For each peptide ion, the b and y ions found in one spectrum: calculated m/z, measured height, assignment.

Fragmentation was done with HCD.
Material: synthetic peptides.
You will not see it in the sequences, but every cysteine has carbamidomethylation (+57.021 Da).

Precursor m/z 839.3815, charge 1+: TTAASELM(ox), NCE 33
166.053	779	y1+
203.103	100	b2+
274.140	270	b3+
279.137	999	y2+
345.177	220	b4+
408.180	40	y3+
432.209	60	b5+
495.212	150	y4+
561.251	140	b6+
566.249	50	y5+
637.286	50	y6+
674.336	50	b7+

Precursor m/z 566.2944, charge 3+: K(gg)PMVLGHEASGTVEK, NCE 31
147.113	320	y1+
276.155	220	y2+
340.198	100	b2+
375.224	40	y3+
439.239	300	b7++
471.238	90	b3+
479.235	240	y9++
503.761	280	b8++
507.746	160	y10++
533.293	80	y5+
539.279	140	b9++
564.288	210	y11++
570.307	100	b4+
582.795	70	b10++
611.306	60	b11++
613.822	260	y12++
620.325	210	y6+
661.830	270	b12++
679.343	320	y13++
683.391	70	b5+
691.362	460	y7+
711.364	70	b13++
727.869	999	y14++
740.412	250	b6+
775.885	80	b14++
820.405	440	y8+
957.464	50	y9+
1014.485	160	y10+
1127.569	60	y11+

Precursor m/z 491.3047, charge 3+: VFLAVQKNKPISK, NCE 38
147.113	220	y1+
222.644	20	y4++
234.145	859	y2+
247.144	609	b2+
347.229	70	y3+
360.228	70	b3+
407.761	50	y7++
431.265	80	b4+
444.282	999	y4+
471.790	150	y8++
521.324	350	y9++
556.843	559	y10++
563.343	20	b10++
572.377	270	y5+
613.385	500	y11++
686.420	519	y6+
686.919	190	y12++
814.515	619	y7+
942.573	290	y8+
1041.641	170	y9+
1112.679	170	y10+

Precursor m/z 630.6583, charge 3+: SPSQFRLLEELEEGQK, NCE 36
147.113	390	y1+
185.092	480	b2+
332.193	410	y3+
352.185	60	y6++
461.235	220	y4+
590.278	260	y5+
594.306	50	b10++
672.362	50	y11++
703.362	270	y6+
745.896	390	y12++
809.925	170	y13++
816.436	170	b7+
832.405	130	y7+
853.441	999	y14++
901.968	60	y15++
961.447	160	y8+
1058.563	50	b9+
1187.615	120	y10+

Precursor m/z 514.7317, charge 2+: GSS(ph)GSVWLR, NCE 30
145.061	140	b2+
175.119	400	y1+
287.179	30	y4++
288.203	310	y2+
312.059	60	b3+
474.282	999	y3+
573.351	539	y4+
660.383	310	y5+
717.404	400	y6+
884.403	120	y7+

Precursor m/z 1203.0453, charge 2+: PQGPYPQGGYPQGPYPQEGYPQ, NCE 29
147.076	100	y1+
226.119	110	b2+
244.129	999	y2+
283.140	30	b3+
407.193	40	y3+
543.256	150	b5+
593.257	20	y5+
768.367	100	b7+
818.368	200	y7+
825.389	20	b8+
882.410	30	b9+
1045.474	350	b10+
1135.505	70	y10+
1270.585	140	b12+
1327.607	60	b13+
1360.617	150	y12+
1587.723	250	b15+
1812.834	20	b17+

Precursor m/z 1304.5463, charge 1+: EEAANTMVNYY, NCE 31
259.092	477	b2+
330.130	840	b3+
401.167	454	b4+
515.210	363	b5+
616.257	999	b6+
747.298	386	b7+

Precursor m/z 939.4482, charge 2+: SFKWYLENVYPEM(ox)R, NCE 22
175.119	50	y1+
235.108	20	b2+
322.154	90	y2+
363.203	130	b3+
451.197	30	y3+
548.250	999	y4+
549.282	280	b4+
711.313	490	y5+
712.345	230	b5+
758.350	30	y11++
810.381	80	y6+
822.398	280	y12++
825.429	180	b6+
895.932	10	y13++
924.424	250	y7+
954.472	140	b7+
1053.467	250	y8+
1068.515	40	b8+
1166.551	240	y9+
1167.583	370	b9+
1329.614	310	y10+
1330.647	559	b10+
1427.699	10	b11+
1515.694	260	y11+
1556.742	40	b12+
1703.777	20	b13+